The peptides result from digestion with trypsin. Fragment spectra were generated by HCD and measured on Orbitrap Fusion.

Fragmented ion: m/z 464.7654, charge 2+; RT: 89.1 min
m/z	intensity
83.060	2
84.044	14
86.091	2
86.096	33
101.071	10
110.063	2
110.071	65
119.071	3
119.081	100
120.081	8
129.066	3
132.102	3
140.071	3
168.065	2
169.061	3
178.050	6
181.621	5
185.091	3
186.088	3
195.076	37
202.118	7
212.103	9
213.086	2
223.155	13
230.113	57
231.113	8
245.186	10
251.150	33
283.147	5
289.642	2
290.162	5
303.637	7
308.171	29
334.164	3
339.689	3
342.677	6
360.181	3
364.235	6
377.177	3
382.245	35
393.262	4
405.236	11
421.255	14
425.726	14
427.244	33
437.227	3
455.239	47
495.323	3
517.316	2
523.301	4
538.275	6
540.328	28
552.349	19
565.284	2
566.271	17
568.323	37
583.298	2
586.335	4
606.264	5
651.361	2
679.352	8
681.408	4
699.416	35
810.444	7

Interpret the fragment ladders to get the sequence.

Taking the precursor at m/z 464.7654 with its charge of 2+, we get a neutral mass of 927.516 Da.

From a start of water plus a proton (19.018), the y ions read from the C-terminal end:
y1 132.102: +113.084 = L/I
y2 245.186: +113.084 = L/I
y3 382.245: +137.059 = H
y4 495.323: +113.078 = L/I
y5 552.349: +57.026 = G
y6 699.416: +147.067 = F
Last y ion to MH+: 229.11 = a gap consistent with Q + T

From a start of one proton (1.007), the b ions read from the N-terminal end:
b2 230.113: +229.106 = a gap consistent with Q + T
b3 377.177: +147.064 = F

What the steps support is (229.106 Da)FGLHLL; they leave the rest open. L = Leu or Ile.

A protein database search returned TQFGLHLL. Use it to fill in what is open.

TQ accounts for the 229.106 gap (calc. 229.106).
Whole peptide: calculated 927.518 Da, measured 927.516.

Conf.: 0.99
Labelled peaks: 84.04: Q-NH3 immonium | 86.10: L/I immonium | 101.07: Q immonium | 110.07: H immonium | 120.08: F immonium | 132.10: y1 | 202.12: a2 | 212.10: b2-H2O | 213.09: b2-NH3 | 230.11: b2 | 245.19: y2 | 308.17: int GLH | 334.16: b6-NH3²⁺ | 342.68: b6²⁺ | 364.24: y3-H2O | 377.18: b3 | 382.25: y3 | 421.26: int GLHL | 455.24: int FGLH | 495.32: y4 | 552.35: y5 | 699.42: y6 | 810.44: y7-NH3